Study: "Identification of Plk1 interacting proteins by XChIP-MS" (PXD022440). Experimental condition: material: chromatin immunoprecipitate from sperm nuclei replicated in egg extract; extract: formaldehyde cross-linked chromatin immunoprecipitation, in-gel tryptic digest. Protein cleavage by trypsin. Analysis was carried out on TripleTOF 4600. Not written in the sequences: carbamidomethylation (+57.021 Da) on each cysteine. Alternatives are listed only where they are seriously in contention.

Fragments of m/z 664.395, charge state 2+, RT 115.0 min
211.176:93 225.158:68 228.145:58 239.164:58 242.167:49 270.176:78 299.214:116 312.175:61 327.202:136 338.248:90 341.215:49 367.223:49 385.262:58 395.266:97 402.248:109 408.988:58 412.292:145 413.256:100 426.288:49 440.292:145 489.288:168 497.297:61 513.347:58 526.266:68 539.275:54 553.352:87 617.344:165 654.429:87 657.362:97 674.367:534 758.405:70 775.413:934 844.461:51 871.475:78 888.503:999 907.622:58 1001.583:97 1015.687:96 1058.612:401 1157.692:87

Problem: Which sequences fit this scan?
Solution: GLVGIITGGASGLGR, probability 0.99

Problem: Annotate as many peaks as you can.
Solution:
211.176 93 n/a
225.158 68 n/a
228.145 58 n/a
239.164 58 n/a
242.167 49 n/a
270.176 78 n/a
299.214 116 a4
312.175 61 n/a
327.202 136 b4
338.248 90 n/a
341.215 49 n/a
367.223 49 n/a
385.262 58 n/a
395.266 97 n/a
402.248 109 y4
408.988 58 n/a
412.292 145 n/a
413.256 100 n/a
426.288 49 n/a
440.292 145 b5
489.288 168 y5
497.297 61 n/a
513.347 58 n/a
526.266 68 n/a
539.275 54 n/a
553.352 87 n/a
617.344 165 y7
654.429 87 b7
657.362 97 n/a
674.367 534 y8
758.405 70 n/a
775.413 934 y9
844.461 51 n/a
871.475 78 y10-17
888.503 999 y10
907.622 58 n/a
1001.583 97 y11
1015.687 96 n/a
1058.612 401 y12
1157.692 87 y13

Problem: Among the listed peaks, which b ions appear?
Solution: b4, b5 and b7.

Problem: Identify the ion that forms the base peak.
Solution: The signal at m/z 888.503 corresponds to y10, namely the last 10 residues (ITGGASGLGR), charge 1+.